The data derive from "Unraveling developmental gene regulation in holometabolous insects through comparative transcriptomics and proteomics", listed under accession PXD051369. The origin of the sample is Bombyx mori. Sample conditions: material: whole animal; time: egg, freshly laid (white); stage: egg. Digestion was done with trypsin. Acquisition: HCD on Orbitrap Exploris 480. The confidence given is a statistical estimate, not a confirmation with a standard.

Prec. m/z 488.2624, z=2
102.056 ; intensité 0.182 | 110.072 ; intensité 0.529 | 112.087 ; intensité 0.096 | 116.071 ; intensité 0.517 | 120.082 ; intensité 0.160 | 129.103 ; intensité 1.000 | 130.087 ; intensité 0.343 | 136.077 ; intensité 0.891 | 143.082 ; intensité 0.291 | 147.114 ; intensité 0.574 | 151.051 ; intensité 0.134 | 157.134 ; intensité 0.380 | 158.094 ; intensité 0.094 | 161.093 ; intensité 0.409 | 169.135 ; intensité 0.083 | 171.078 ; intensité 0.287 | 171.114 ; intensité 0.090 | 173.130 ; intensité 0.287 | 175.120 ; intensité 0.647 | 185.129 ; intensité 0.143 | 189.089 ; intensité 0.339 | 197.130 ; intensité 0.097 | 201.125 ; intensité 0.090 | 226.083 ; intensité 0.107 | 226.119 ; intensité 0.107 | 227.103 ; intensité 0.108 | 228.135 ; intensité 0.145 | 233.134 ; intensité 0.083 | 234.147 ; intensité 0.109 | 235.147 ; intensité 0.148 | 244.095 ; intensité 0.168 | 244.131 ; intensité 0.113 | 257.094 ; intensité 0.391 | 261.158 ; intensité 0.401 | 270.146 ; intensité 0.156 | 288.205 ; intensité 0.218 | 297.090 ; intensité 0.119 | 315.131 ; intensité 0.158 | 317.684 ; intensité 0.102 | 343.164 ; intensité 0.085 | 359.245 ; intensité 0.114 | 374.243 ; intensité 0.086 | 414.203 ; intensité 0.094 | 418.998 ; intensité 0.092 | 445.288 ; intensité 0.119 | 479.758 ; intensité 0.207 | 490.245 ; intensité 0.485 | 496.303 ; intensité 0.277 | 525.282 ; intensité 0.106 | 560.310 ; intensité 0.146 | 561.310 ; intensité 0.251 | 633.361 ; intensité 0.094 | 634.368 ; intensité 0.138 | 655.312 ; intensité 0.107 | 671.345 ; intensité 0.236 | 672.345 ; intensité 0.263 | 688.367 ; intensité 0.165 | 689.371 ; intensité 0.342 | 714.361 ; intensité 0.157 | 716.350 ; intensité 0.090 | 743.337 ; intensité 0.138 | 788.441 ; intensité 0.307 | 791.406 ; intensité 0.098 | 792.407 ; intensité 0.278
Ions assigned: 147.114 = y1, 261.158 = y2, 374.243 = y3, 560.310 = y5, 688.367 = y6, 189.089 = b2, 129.103 = y1-H2O, 130.087 = y1-NH3, 244.131 = y2-NH3, 671.345 = y6-NH3, 171.078 = b2-H2O, 270.146 = b3-H2O, 161.093 = a2, 315.131 = int(QDA), 343.164 = int(VQD), 414.203 = int(VQDA)
Peptide: STVQDAINK, 99%
PTMs: none | Molecular formula: C40H70N12O16 | Precursor error: +7.1 ppm | Bond coverage: 6 of 8 | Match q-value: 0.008 | Source protein: Ribulose-phosphate 3-epimerase (A0A8R2ANP5) | Location: 216-224 | Residues the ladder does not order: S1-T2, D5-A6